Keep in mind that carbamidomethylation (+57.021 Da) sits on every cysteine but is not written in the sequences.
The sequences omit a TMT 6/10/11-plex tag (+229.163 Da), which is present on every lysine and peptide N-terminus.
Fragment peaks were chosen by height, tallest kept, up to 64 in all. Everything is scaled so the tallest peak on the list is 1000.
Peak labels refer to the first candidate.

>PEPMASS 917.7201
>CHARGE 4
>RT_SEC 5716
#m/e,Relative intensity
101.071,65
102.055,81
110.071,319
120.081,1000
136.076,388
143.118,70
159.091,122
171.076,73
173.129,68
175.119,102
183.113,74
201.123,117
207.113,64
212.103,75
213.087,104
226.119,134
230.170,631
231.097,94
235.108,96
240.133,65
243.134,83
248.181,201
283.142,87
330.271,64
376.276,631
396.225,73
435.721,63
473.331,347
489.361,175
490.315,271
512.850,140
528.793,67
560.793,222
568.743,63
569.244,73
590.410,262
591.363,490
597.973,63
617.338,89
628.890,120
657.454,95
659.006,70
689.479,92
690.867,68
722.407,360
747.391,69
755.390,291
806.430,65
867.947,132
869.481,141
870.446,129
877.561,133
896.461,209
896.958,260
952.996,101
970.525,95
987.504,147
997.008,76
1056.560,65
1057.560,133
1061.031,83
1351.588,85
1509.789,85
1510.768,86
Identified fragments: {"376.276": "y1", "490.315": "y2", "591.363": "y3", "722.407": "y4", "869.481": "y5", "970.525": "y6", "1057.560": "y7", "870.446": "b5", "435.721": "b5²⁺", "560.793": "b7²⁺", "617.338": "b8²⁺", "690.867": "b9²⁺", "1509.789": "b10", "755.390": "b10²⁺", "867.947": "b12²⁺", "896.461": "b13²⁺", "597.973": "b13³⁺", "952.996": "b14²⁺", "987.504": "b15-H2O²⁺", "1061.031": "b16-H2O²⁺", "173.129": "int IS-CO", "183.113": "int IS-H2O", "201.123": "int IS", "207.113": "int SF-CO", "213.087": "int ET-H2O", "226.119": "int PQ", "231.097": "int ET", "235.108": "int SF", "243.134": "int LE", "283.142": "int PQG", "396.225": "int PQGI", "101.071": "Imm-Q", "102.055": "Imm-E", "110.071": "Imm-H", "120.081": "Imm-F", "230.170": "whole tag", "896.958": "b13²⁺ M+1"}
ID: HLQM(ox)DIHIFEPQGISFLETESTFMTNK, 0.98
Mods: oxidation on M4
Explained intensity: 69%
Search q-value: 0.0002
Protein: Inter-alpha-trypsin inhibitor heavy chain H4 (ITIH4, Q3T052)
Protein's organism: Bos taurus
Measured neutral mass: 3666.851 Da
Order not shown by the fragments: H1-D5, I6-H7, P11-Q12, S15-E20

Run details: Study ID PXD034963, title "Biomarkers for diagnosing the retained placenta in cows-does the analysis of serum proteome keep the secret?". The origin of the sample is Bos taurus. Experimental condition: material: serum; time: 12-24 h after calving; mixed groups: retained placenta and physiologic puerperium samples plus pooled internal standard. Cleaved with trypsin. Spectra from Q Exactive.